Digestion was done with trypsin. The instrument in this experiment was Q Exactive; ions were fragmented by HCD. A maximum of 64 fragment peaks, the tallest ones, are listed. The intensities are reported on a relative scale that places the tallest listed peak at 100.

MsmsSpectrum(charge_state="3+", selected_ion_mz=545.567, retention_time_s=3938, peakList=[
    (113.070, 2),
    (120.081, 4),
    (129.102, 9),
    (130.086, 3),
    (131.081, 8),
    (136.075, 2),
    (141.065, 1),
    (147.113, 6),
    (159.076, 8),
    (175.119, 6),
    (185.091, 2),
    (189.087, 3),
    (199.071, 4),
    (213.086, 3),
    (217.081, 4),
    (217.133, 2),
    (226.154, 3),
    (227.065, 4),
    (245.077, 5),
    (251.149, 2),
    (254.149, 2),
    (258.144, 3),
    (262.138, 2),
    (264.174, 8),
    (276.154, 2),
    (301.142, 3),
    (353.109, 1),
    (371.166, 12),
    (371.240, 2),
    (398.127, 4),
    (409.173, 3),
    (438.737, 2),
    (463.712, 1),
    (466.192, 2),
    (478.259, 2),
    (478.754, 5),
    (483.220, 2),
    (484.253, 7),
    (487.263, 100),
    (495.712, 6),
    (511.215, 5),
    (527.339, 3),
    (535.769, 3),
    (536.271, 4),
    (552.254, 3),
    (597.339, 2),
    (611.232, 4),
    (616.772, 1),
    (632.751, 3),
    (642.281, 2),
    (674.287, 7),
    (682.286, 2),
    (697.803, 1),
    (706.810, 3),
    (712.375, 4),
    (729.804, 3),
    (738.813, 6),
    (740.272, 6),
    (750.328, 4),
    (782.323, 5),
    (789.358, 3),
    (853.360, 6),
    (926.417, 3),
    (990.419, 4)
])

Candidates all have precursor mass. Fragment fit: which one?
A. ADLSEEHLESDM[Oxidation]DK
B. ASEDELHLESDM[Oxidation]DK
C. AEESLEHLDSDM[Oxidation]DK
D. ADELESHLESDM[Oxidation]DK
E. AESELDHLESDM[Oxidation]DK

B fits best.

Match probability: 99%
Peak annotations: 129.102 is y1-H2O, 130.086 is y1-NH3, 131.081 is a2, 141.065 is b2-H2O, 147.113 is y1, 159.076 is b2, 262.138 is y2, 409.173 is y3, 463.712 is y8-CH4SO^2, 495.712 is y8^2, 552.254 is y9^2, 611.232 is y5, 616.772 is y10^2, 674.287 is y11^2, 706.810 is y12-CH4SO^2, 729.804 is y12-H2O^2, 738.813 is y12^2, 740.272 is y6, 782.323 is b7, 789.358 is y7-CH4SO, 853.360 is y7, 926.417 is y8-CH4SO, 990.419 is y8